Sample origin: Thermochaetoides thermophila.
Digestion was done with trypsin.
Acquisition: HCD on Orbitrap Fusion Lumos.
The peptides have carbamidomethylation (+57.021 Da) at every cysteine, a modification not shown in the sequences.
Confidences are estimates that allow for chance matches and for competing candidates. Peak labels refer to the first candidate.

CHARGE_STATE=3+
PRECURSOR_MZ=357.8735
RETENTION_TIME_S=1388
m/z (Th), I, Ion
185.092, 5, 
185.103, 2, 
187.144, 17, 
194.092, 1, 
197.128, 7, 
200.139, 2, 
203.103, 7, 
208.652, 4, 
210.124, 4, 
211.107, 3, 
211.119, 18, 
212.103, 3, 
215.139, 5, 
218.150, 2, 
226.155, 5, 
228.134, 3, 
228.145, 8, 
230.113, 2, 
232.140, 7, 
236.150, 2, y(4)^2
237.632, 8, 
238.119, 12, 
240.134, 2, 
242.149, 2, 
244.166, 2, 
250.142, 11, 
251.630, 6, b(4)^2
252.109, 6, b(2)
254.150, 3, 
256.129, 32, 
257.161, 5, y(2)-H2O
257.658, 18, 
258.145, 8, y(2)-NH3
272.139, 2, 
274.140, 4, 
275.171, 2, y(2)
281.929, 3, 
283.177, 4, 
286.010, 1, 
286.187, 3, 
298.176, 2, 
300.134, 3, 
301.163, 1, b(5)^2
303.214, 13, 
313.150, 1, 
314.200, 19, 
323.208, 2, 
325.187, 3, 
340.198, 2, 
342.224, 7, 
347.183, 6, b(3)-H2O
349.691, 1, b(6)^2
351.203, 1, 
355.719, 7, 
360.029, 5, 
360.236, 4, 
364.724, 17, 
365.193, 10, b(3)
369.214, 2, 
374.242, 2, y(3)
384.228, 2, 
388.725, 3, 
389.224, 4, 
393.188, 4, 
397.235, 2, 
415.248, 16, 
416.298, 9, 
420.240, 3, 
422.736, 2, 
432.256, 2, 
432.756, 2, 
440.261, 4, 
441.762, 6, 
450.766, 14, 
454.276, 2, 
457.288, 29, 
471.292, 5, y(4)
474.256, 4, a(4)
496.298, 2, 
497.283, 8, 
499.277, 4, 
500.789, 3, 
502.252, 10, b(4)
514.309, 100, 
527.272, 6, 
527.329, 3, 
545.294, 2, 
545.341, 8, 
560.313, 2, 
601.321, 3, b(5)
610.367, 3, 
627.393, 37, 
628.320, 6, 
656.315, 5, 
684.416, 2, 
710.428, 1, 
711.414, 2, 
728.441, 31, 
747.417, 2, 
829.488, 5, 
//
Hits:
#1 HNIHVPVQK - 0.75